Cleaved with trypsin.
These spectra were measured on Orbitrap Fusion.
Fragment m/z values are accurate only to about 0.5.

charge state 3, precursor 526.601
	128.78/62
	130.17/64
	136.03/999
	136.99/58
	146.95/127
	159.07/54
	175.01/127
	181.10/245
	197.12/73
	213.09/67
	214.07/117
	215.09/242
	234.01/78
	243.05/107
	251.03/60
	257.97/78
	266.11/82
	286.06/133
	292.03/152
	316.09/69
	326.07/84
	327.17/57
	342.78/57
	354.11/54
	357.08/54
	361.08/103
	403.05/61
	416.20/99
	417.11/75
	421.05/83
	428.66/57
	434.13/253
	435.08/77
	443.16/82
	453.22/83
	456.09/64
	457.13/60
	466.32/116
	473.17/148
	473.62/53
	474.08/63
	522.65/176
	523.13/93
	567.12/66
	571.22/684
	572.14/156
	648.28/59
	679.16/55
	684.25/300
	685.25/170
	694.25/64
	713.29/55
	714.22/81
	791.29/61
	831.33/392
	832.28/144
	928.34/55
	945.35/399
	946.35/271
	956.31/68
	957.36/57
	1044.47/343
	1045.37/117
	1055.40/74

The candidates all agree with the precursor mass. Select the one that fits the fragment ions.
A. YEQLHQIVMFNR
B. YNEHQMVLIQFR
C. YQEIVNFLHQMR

C
Count the b and y ions that match: 7 for A, 1 for B and 14 for C.

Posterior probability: 99%
What each peak is:
- 175.01: y1+ +R
- 434.13: y3+ +QM
- 571.22: y4+ +H
- 286.06: y4++
- 684.25: y5+ +L
- 342.78: y5++
- 831.33: y6+ +F
- 945.35: y7+ +N
- 473.17: y7++
- 1044.47: y8+ +V
- 522.65: y8++
- 292.03: b2+ +YQ
- 421.05: b3+ +E
- 928.34: y7-NH3+
- 403.05: b3-H2O+
- 416.20: y6++ or y3-H2O+
- 136.03: imm. Y
- 435.08: y3+ isotope
- 572.14: y4+ isotope
- 685.25: y5+ isotope
- 832.28: y6+ isotope
- 946.35: y7+ isotope
- 1045.37: y8+ isotope